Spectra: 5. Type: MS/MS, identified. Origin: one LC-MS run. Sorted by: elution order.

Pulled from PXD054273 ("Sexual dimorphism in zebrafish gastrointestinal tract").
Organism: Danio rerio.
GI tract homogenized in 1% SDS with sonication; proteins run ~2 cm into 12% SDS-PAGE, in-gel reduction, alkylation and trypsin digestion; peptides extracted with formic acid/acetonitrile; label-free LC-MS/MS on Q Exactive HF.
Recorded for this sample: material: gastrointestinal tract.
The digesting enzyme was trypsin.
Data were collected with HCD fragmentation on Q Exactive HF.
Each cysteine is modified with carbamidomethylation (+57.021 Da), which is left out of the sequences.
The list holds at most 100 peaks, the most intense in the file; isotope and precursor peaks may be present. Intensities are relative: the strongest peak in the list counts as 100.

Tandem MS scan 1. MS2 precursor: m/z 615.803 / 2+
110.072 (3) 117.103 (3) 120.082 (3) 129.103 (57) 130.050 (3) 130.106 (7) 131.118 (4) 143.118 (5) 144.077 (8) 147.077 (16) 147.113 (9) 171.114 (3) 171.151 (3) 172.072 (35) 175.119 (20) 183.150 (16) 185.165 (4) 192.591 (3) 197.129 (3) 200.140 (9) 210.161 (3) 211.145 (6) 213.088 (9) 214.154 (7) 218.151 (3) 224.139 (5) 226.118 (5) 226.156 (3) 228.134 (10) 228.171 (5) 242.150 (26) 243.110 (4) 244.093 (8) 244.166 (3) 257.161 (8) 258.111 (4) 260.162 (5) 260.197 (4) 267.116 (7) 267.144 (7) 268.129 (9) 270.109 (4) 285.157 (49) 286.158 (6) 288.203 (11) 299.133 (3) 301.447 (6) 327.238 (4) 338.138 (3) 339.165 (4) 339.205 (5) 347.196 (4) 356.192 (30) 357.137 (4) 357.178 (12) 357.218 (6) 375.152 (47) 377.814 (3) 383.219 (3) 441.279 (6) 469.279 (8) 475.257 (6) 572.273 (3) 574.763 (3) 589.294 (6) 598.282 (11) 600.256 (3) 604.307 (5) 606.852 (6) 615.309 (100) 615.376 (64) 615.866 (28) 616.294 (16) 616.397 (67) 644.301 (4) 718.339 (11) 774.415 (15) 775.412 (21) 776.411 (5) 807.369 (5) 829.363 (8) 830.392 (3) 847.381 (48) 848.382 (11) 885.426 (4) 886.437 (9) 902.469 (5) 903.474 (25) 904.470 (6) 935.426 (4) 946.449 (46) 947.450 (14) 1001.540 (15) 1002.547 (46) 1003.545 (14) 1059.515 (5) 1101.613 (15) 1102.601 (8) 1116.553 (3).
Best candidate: NGLVEENQEAK [99%]
Annotated peaks: 129.103 is y1-18, 130.106 is y1-18 M+1, 144.077 is a2, 147.113 is y1, 172.072 is b2, 200.140 is y2-18, 218.151 is y2, 257.161 is a3, 267.144 is b3-18, 268.129 is b3-17, 285.157 is b3, 286.158 is b3 M+1, 347.196 is y3, 475.257 is y4, 572.273 is y5-17, 589.294 is y5, 718.339 is y6, 829.363 is y7-18, 847.381 is y7, 848.382 is y7 M+1, 946.449 is y8, 947.450 is y8 M+1, 1116.553 is y10

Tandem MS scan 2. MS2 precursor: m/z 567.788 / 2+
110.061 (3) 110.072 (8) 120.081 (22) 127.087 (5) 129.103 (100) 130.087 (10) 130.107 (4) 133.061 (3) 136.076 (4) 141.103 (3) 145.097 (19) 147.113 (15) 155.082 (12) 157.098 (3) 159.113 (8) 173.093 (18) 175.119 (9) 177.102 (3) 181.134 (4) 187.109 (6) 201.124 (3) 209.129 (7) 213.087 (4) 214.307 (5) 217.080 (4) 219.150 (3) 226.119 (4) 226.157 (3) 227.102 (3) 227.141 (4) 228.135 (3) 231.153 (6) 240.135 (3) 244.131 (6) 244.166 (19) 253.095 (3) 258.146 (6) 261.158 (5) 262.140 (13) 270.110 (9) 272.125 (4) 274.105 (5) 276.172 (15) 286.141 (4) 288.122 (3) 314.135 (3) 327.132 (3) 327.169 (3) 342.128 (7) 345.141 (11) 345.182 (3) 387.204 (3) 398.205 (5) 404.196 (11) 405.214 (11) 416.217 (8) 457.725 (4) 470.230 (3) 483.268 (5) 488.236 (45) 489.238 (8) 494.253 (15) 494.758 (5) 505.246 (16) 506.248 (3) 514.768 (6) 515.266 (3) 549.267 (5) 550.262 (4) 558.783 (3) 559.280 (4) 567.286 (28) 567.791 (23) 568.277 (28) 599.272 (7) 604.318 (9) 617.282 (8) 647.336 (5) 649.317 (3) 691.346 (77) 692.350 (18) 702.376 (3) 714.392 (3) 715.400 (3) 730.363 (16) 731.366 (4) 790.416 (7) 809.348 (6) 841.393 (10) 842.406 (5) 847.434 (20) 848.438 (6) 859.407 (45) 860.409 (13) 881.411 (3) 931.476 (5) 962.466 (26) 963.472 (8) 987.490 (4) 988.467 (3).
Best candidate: FKELEPEDK [99%]
Annotated peaks: 120.081 is F immonium, 129.103 is y1-18, 130.087 is y1-17, 130.107 is y1-18 M+1, 147.113 is y1, 244.131 is y2-18, 262.140 is y2, 276.172 is b2, 342.128 is internal PED, 387.204 is b3-18, 405.214 is b3, 470.230 is y4-18, 488.236 is y4, 489.238 is y4 M+1, 494.253 is y8^2+, 494.758 is y8^2+ M+1, 558.783 is precursor-18^2+, 559.280 is precursor-17^2+, 567.791 is precursor^2+, 599.272 is y5-18, 617.282 is y5, 647.336 is b5, 730.363 is y6, 731.366 is y6 M+1, 841.393 is y7-18, 859.407 is y7, 860.409 is y7 M+1, 988.467 is b8

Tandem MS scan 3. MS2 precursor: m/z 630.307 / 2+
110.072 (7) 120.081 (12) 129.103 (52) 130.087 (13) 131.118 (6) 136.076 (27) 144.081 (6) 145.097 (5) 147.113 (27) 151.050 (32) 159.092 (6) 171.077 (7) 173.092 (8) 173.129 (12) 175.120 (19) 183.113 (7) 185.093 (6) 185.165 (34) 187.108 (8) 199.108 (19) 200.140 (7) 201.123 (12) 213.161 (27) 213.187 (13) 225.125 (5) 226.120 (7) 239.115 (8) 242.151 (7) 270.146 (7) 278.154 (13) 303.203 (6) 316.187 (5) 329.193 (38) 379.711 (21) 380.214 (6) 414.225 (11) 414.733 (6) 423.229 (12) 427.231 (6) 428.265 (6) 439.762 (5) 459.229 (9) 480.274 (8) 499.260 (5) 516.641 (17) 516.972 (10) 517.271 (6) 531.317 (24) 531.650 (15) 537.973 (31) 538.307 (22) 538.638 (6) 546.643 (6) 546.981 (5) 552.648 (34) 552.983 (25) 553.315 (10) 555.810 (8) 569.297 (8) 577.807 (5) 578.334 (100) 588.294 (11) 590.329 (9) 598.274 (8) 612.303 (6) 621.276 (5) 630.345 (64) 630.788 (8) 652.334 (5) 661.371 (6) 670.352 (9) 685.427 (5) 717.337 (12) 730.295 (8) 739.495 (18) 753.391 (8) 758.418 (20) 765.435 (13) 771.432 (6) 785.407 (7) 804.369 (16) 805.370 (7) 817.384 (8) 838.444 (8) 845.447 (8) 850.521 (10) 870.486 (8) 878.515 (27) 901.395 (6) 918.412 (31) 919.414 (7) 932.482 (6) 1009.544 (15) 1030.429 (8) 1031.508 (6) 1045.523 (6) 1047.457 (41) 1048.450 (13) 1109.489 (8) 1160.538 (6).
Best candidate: VLENSECVPGR [99%]
Annotated peaks: 175.120 is y1, 185.165 is a2, 213.161 is b2, 329.193 is y3, 428.265 is y4, 588.294 is y5, 717.337 is y6, 804.369 is y7, 805.370 is y7 M+1, 918.412 is y8, 919.414 is y8 M+1, 1030.429 is y9-17, 1047.457 is y9, 1160.538 is y10

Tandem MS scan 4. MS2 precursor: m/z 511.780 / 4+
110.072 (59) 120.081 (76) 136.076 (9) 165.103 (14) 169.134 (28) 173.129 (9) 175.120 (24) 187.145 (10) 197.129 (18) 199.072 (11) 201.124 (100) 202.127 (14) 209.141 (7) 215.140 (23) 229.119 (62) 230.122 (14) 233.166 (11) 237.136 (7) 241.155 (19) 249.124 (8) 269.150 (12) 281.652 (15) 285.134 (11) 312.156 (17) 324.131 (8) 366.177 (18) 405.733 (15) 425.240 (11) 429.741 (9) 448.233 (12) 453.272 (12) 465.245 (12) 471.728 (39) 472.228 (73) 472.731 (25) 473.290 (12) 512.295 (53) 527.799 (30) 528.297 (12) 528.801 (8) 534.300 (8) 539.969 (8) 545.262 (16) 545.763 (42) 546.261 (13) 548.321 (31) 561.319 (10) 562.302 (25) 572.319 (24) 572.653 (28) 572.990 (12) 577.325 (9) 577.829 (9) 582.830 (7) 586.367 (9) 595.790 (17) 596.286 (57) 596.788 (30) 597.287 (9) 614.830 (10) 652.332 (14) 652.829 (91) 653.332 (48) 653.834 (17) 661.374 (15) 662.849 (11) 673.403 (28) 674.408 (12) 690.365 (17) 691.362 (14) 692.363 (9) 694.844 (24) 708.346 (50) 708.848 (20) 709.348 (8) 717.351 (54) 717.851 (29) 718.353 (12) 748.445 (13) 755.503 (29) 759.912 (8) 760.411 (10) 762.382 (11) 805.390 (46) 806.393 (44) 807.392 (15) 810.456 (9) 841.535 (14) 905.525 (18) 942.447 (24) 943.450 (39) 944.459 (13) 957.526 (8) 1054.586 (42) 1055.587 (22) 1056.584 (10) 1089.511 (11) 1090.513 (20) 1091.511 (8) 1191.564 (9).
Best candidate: ESLPVDLHVPFHSLQAVR [99%]
Annotated peaks: 110.072 is H immonium, 120.081 is F immonium, 175.120 is y1, 199.072 is b2-18, 312.156 is b3-18, 366.177 is internal DLH, 405.733 is y7^2+, 425.240 is internal LPVD, 465.245 is internal VDLH, 473.290 is y4, 527.799 is y9^2+, 528.297 is y9^2+ M+1, 528.801 is y9^2+ M+2, 539.969 is y14^3+, 562.302 is internal PVDLH, 572.319 is y15^3+, 572.653 is y15^3+ M+1, 572.990 is y15^3+ M+2, 577.325 is y10^2+, 577.829 is y10^2+ M+1, 586.367 is y5, 673.403 is y6, 674.408 is y6 M+1, 759.912 is y13^2+, 760.411 is y13^2+ M+1, 810.456 is y7, 905.525 is y16-18^2+, 957.526 is y8, 1054.586 is y9, 1055.587 is y9 M+1, 1056.584 is y9 M+2
Looks chimeric with: VEITFHDEICLR (3+), giving 229.119 is b2, 448.233 is y3, 561.319 is y4, 690.365 is y5, 805.390 is y6, 942.447 is y7, 1089.511 is y8

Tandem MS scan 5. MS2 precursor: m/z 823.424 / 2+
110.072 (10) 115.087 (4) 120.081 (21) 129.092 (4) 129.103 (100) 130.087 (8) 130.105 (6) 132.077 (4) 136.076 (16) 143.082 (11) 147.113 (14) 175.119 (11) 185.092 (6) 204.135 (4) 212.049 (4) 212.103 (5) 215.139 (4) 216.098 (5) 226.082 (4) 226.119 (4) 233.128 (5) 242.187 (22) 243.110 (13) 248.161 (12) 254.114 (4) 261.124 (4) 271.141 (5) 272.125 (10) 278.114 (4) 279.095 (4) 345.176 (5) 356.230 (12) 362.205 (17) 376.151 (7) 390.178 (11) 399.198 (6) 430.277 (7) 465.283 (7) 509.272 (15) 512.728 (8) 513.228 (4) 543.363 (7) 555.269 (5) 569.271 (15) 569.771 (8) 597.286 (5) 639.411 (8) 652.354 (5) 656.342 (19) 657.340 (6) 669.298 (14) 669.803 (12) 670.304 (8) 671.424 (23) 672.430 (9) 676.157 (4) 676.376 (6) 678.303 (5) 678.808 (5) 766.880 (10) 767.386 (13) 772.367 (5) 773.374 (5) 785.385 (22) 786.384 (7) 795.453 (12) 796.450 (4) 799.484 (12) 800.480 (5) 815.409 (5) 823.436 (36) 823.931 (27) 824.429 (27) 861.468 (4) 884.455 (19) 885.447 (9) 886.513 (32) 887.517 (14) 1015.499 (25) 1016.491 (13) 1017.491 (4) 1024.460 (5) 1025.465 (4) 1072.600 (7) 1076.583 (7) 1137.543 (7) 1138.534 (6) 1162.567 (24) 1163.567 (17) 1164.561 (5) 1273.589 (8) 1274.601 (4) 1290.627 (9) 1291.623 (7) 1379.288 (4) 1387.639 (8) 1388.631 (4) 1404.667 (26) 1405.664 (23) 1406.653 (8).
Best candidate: LKNQFMVEFFNTK [99%]
Annotated peaks: 120.081 is F immonium, 129.103 is y1-18, 130.087 is y1-17, 130.105 is y1-18 M+1, 147.113 is y1, 242.187 is b2, 248.161 is y2, 345.176 is y3-17, 356.230 is b3, 362.205 is y3, 390.178 is internal NQF, 509.272 is y4, 656.342 is y5, 657.340 is y5 M+1, 766.880 is y12^2+, 767.386 is y12^2+ M+1, 785.385 is y6, 786.384 is y6 M+1, 861.468 is b7, 884.455 is y7, 1015.499 is y8, 1162.567 is y9, 1163.567 is y9 M+1, 1164.561 is y9 M+2, 1273.589 is y10-17, 1274.601 is y10-17 M+1, 1290.627 is y10, 1291.623 is y10 M+1, 1387.639 is y11-17, 1388.631 is y11-17 M+1, 1404.667 is y11, 1405.664 is y11 M+1